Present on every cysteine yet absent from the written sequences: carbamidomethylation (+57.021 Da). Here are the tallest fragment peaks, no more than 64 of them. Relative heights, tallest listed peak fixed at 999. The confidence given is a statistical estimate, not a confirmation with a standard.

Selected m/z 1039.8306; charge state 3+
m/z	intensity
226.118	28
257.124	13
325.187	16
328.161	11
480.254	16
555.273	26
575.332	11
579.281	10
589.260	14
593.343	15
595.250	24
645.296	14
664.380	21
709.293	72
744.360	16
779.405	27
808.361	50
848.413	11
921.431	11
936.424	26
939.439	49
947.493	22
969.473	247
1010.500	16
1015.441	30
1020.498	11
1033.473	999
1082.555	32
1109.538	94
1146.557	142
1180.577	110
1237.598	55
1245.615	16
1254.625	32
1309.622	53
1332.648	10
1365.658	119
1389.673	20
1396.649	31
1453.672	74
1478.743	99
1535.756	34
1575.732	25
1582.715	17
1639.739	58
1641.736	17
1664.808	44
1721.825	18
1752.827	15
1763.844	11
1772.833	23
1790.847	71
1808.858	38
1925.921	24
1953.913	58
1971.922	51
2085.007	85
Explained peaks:
226.118  PQ internal
257.124  AGQ internal
325.187  PQV internal
328.161  AAGQ internal
480.254  b4
555.273  b10^2
575.332  b5-H2O
593.343  b5
595.250  y5
645.296  y6-CH4SO
664.380  b6
709.293  y6
744.360  y7-CH4SO
779.405  b7
808.361  y7
921.431  b8-H2O
936.424  y8
939.439  b8
969.473  y9-CH4SO
1020.498  b9-H2O
1033.473  y9
1082.555  y10-CH4SO
1109.538  b10
1146.557  y10
1180.577  b11
1237.598  b12
1245.615  y11-CH4SO
1309.622  y11
1332.648  b26-NH3^2
1365.658  b13
1389.673  y13-CH4SO
1396.649  y12
1453.672  y13
1478.743  b14
1535.756  b15
1575.732  y15-CH4SO
1582.715  y14
1639.739  y15
1664.808  b16
1721.825  b17
1752.827  y16
1790.847  b18-H2O
1808.858  b18
1953.913  b19-H2O
1971.922  b19
2085.007  b20
Proposed peptides:
* LQHTLADCVAAGQLGEGSYIPQVNSAM(ox)DR [99%]
Modifications: oxidation on M27
Calculated monoisotopic mass: 3116.4655 Da
Precursor error: +1.4 ppm
Cleavages seen: 20 of 28

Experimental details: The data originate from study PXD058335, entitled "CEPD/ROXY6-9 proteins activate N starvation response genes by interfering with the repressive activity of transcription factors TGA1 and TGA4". The sample was taken from Arabidopsis thaliana. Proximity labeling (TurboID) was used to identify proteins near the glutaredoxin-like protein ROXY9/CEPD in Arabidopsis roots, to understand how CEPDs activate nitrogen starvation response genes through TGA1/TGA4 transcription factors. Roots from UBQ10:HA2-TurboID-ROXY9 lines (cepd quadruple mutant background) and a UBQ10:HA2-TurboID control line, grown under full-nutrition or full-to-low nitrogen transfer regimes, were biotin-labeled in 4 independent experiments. The sample: strain: Col-0; material: root; treatment: biotin 150 µM, 1 h; extract: streptavidin pull-down of biotinylated proteins. Digested with trypsin. Data acquired on Q Exactive HF. Charge deconvolution was applied to those fragments whose charge was readable.